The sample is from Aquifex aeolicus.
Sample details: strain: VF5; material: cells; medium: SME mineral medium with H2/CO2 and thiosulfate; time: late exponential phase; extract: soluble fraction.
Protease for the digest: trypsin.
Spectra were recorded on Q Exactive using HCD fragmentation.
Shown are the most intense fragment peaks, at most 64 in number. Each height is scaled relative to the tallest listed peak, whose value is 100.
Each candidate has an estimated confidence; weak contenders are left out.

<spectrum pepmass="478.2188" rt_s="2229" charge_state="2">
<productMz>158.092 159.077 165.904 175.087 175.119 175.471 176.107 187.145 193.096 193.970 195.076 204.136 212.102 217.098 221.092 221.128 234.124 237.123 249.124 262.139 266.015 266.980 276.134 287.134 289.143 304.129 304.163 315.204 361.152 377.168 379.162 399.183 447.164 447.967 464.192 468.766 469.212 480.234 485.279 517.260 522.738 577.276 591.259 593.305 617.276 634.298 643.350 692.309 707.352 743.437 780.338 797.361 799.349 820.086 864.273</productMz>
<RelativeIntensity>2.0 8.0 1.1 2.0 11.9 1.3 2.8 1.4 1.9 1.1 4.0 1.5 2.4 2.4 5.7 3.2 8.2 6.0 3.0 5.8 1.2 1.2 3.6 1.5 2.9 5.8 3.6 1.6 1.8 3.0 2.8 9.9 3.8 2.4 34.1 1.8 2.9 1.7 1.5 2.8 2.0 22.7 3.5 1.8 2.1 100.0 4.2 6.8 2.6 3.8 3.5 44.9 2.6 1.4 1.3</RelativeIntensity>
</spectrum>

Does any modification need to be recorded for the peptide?
Yes. What should be reported: carbamidomethylation on C6.

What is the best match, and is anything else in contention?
{"GTYGIC[Carbamidomethyl]ER": 0.99}

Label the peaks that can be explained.
- y_1-NH3, 158.092
- b_2, 159.077
- y_1, 175.119
- YG-CO internal, 193.096
- YG internal, 221.092
- y_2-NH3, 287.134
- y_4++, 289.143
- b_3-H2O, 304.129
- y_2, 304.163
- b_4-H2O, 361.152
- b_4, 379.162
- y_6++, 399.183
- y_3-NH3, 447.164
- y_3, 464.192
- parent-H2O++, 469.212
- y_4, 577.276
- y_5-NH3, 617.276
- y_5, 634.298
- y_6-NH3, 780.338
- y_6, 797.361

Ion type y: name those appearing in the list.
y1, y2, y3, y4, y5 and y6.

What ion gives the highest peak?
The ion at m/z 634.298 is y_5, corresponding to the last 5 residues (GICER), charge 1+.